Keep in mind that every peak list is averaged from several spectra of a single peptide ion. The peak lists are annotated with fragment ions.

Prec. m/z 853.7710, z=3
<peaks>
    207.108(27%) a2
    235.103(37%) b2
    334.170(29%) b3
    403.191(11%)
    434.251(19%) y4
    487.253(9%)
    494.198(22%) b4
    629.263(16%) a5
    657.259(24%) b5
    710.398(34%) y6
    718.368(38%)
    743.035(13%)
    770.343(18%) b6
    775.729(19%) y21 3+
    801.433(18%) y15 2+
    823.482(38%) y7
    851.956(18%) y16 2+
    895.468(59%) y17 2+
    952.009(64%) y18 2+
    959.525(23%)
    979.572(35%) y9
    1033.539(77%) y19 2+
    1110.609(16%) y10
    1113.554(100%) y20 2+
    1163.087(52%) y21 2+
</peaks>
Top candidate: AYVC(cam)YLSTSHGPIMGVLYLSTVK - 0.99
Backbone bonds with an ion: 12 of 22

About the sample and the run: Source species: Zea mays. Which fragmentation method? CID.